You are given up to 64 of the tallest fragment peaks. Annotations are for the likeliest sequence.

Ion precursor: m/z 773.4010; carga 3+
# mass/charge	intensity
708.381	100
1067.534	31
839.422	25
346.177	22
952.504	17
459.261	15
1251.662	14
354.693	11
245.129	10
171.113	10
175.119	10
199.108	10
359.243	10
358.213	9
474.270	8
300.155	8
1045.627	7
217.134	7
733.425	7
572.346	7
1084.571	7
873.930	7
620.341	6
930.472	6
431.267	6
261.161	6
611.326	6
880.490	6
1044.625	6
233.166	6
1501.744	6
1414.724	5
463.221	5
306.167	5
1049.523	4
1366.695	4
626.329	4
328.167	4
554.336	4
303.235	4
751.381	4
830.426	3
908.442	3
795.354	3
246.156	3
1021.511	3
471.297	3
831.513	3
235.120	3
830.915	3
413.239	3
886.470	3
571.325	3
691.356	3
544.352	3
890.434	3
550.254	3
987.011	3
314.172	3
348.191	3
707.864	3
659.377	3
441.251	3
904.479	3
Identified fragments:
m/z 175.119: y1
m/z 246.156: y2
m/z 359.243: y3
m/z 474.270: y4
m/z 611.326: y5
m/z 306.167: y5++
m/z 708.381: y6
m/z 354.693: y6++
m/z 839.422: y7
m/z 952.504: y8
m/z 1414.724: y11
m/z 707.864: y11++
m/z 1501.744: y12
m/z 751.381: y12++
m/z 873.930: y15++
m/z 930.472: y16++
m/z 987.011: y17++
m/z 199.108: b2
m/z 346.177: b3
m/z 459.261: b4
m/z 572.346: b5
m/z 659.377: b6
m/z 904.479: b9
m/z 1067.534: b10
m/z 1251.662: b11
m/z 626.329: b11++
m/z 1366.695: b12
m/z 691.356: y6-NH3
m/z 328.167: b3-H2O
m/z 441.251: b4-H2O
m/z 554.336: b5-H2O
m/z 886.470: b9-H2O
m/z 1049.523: b10-H2O
m/z 171.113: a2
m/z 431.267: a4
m/z 544.352: a5
m/z 217.134: int(PF-CO)
m/z 233.166: int(FL-CO)
m/z 235.120: int(PH)
m/z 245.129: int(PF)
m/z 261.161: int(FL)
m/z 300.155: int(K(prop)D)
m/z 348.191: int(YK(prop))
m/z 358.213: int(PFL)
m/z 413.239: int(K(prop)DL)
m/z 463.221: int(YK(prop)D)
m/z 471.297: int(PFLL)
m/z 550.254: int(SYK(prop)D)
Plausible peptides:
* TPFLLSGTSYK(prop)DLMPHDLAR (prob. 0.90)
Precursor mass error: +1.5 ppm | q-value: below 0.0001 | Protein: Trifunctional enzyme subunit beta, mitochondrial (HADHB, P55084) | Location: 62-81 | Measured neutral mass: 2317.181 Da

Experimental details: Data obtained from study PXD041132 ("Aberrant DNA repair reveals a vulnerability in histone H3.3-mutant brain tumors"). The sample under study is from Homo sapiens. Sample details: strain: U2OS; material: cells (histone gel bands from total extract). For digestion, trypsin was used. Instrument: Q Exactive HF; fragmentation: HCD.